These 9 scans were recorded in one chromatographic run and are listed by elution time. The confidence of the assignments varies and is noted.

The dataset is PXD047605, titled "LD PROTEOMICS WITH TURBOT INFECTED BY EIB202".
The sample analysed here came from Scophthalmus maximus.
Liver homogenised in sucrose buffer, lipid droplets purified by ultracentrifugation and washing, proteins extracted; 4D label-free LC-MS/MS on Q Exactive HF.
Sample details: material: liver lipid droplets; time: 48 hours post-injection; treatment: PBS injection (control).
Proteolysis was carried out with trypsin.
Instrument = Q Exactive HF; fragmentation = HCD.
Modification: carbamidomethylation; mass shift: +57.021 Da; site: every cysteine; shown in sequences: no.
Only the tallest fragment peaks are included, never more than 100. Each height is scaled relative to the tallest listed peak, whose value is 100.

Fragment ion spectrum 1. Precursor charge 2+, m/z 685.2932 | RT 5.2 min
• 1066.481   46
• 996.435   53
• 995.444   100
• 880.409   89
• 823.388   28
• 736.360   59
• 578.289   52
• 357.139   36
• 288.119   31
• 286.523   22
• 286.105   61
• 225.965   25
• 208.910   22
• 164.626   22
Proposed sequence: DSTADGSSASQSTR
Confidence: 90%
Peak labels: 578.289 y5; 736.360 y7; 823.388 y8; 880.409 y9; 995.444 y10; 1066.481 y11; 286.105 b3-H2O; 357.139 b4-H2O; 288.119 int. TAD

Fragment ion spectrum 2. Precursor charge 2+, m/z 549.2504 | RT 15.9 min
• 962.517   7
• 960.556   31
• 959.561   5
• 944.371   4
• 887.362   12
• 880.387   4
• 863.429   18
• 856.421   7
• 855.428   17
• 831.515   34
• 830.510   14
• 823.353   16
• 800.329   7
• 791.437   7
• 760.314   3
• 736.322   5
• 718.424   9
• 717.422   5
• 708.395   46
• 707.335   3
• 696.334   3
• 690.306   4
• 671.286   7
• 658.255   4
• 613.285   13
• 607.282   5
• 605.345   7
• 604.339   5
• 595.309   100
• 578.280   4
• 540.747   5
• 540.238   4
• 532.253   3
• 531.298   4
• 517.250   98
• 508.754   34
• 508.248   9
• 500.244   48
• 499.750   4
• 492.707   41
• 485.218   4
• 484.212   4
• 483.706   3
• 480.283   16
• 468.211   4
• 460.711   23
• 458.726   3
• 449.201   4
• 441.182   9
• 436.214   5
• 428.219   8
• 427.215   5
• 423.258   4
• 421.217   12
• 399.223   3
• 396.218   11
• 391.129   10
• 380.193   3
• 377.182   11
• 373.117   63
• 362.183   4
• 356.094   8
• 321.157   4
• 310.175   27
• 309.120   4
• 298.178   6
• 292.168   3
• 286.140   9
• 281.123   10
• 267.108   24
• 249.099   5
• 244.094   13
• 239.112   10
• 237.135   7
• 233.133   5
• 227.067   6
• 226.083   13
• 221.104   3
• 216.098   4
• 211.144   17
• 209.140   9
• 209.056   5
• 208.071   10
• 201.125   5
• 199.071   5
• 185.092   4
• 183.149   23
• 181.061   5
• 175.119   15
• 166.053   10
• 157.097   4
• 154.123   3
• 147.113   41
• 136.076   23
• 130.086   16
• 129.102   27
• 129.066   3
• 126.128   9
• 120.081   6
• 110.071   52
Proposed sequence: unidentified

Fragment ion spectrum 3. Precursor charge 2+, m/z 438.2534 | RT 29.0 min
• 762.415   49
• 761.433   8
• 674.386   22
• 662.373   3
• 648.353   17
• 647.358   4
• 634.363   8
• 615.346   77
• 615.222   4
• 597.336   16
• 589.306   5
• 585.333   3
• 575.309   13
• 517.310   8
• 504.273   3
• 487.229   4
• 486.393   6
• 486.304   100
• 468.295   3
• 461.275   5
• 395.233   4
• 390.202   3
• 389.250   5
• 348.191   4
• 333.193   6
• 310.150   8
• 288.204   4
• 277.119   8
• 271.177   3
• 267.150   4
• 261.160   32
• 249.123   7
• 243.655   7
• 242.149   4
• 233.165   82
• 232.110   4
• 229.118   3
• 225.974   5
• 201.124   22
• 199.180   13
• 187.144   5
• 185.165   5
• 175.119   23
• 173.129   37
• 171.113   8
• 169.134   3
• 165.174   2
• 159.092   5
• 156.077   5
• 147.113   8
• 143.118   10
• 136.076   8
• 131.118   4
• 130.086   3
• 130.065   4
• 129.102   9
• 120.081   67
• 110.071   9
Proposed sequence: LFEPTIR
Confidence: 85%
Alternative assignments: FLEPTLR - 5%
Peak labels (best match): 175.119 y1; 288.204 y2; 389.250 y3; 486.304 y4; 243.655 y4^2; 615.346 y5; 762.415 y6; 261.160 b2; 390.202 b3; 271.177 y2-NH3; 468.295 y4-H2O; 597.336 y5-H2O; 233.165 a2; 249.123 int. FE-CO; 277.119 int. FE; 120.081 immonium F

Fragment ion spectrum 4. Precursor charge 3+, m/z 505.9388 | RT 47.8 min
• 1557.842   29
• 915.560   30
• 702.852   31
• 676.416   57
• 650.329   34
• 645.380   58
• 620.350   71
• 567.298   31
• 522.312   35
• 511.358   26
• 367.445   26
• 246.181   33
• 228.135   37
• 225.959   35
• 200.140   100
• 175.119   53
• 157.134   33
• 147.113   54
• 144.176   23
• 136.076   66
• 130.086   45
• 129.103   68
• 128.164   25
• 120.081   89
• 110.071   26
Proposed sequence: not identified

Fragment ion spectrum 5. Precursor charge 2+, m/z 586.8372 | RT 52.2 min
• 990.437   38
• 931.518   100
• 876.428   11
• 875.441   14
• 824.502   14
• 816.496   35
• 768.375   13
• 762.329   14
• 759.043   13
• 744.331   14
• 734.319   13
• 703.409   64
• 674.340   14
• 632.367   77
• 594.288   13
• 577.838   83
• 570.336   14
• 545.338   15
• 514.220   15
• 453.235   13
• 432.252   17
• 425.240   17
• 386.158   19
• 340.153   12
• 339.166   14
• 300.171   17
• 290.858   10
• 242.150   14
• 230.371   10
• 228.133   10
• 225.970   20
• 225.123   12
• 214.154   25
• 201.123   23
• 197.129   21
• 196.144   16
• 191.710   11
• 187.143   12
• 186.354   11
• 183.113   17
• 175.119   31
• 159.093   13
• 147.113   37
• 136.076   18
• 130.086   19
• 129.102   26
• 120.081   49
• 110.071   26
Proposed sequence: QLDLASLASVR
Confidence: 99%
Peak labels: 175.119 y1; 432.252 y4; 545.338 y5; 632.367 y6; 703.409 y7; 816.496 y8; 931.518 y9; 242.150 b2; 225.123 b2-NH3; 339.166 b3-H2O; 340.153 b3-NH3; 453.235 b4-NH3; 214.154 a2; 577.838 parent-H2O^2; 183.113 int. SL-H2O; 201.123 int. SL

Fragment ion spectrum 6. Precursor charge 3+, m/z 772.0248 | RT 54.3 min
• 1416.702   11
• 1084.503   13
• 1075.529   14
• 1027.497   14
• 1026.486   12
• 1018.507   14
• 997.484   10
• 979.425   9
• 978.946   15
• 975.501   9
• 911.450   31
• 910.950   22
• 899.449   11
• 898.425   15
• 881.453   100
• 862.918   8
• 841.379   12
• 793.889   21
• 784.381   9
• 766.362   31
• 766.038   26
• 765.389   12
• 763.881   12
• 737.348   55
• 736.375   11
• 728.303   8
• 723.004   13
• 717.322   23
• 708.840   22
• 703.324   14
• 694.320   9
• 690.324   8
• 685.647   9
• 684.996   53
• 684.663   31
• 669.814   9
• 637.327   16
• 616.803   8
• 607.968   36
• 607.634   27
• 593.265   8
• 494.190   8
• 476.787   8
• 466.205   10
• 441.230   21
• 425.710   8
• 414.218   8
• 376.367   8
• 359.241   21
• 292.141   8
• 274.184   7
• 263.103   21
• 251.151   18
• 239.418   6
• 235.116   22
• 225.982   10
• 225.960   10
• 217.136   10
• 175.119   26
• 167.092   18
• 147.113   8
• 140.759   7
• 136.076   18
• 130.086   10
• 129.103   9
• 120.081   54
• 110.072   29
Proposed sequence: unknown

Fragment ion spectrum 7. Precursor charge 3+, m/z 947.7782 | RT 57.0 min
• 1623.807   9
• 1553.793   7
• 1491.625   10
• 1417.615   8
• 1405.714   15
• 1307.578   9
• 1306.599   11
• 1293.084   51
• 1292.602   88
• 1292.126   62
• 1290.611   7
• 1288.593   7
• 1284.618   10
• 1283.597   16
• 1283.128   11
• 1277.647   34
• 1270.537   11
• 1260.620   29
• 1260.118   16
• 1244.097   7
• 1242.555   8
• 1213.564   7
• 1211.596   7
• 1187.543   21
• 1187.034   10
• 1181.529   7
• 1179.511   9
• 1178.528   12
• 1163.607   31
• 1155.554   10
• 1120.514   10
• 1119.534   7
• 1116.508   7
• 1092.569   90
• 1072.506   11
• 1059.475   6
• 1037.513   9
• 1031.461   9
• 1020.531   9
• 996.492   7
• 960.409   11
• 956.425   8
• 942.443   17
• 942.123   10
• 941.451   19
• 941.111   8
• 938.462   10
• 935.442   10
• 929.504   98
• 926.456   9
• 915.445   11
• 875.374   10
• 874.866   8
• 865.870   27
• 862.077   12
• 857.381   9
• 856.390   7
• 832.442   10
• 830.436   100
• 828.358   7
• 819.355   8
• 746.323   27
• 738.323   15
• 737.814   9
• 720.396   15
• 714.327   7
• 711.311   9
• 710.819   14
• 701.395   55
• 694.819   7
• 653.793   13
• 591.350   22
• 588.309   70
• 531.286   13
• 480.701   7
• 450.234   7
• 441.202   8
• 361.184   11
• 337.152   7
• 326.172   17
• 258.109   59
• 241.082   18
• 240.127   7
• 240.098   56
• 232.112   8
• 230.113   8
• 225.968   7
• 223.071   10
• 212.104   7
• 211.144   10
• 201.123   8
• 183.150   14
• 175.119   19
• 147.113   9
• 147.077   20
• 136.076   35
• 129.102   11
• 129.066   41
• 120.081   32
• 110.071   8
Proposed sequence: no peptide assigned
Part of the spectrum fits: EQPLDDEM[Oxidation]KDAFQNAYVELGGLGER (3+), giving 175.119 y1; 258.109 b2; 361.184 y3; 531.286 y5; 588.309 y6; 701.395 y7; 830.436 y8; 929.504 y9; 1092.569 y10; 1163.607 y11; 1277.647 y12; 1405.714 y13; 1623.807 y15

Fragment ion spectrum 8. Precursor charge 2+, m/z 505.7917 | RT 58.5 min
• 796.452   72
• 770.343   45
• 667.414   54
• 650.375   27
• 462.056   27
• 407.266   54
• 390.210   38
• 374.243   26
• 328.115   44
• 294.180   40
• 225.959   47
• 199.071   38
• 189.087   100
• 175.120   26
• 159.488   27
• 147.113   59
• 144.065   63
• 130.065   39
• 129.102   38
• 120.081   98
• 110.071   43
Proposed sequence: no confident match

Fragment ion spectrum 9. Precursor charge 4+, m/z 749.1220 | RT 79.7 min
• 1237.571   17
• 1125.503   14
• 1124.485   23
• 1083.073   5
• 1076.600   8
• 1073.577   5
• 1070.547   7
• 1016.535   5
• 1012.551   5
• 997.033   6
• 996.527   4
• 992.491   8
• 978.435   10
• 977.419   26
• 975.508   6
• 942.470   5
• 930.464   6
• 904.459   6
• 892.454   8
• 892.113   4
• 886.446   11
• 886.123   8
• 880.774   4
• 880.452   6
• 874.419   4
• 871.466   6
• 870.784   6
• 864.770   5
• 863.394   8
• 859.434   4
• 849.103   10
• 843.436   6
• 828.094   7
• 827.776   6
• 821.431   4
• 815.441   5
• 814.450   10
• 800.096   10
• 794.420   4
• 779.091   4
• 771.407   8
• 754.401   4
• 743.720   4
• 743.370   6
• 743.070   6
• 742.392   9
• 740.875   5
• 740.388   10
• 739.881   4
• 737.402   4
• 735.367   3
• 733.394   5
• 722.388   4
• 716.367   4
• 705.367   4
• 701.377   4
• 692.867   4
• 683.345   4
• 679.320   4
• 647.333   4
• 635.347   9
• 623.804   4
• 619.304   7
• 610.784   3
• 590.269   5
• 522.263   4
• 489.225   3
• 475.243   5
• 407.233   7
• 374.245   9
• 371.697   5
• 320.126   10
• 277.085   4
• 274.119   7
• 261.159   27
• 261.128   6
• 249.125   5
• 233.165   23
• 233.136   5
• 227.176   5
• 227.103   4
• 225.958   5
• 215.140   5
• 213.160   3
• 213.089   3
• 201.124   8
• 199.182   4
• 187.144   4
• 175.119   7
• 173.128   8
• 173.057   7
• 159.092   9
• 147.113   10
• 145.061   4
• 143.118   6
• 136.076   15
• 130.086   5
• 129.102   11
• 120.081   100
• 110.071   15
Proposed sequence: DGFEM[Oxidation]SFATNHLGPFHLTNLLLDLM[Oxidation]K
Confidence: 90%
Peak labels: 147.113 y1; 407.233 y3; 522.263 y4; 635.347 y5; 1076.600 y9; 737.402 y12^2; 814.450 y14^2; 996.527 y17^2; 800.096 y21^3; 849.103 y22^3; 892.113 y23^3; 173.057 b2; 320.126 b3; 129.102 y1-H2O; 130.086 y1-NH3; 1073.577 y19-H2O^2; 145.061 a2; 110.071 immonium H; 120.081 immonium F; 892.454 y23^3+i; 997.033 y17^2+i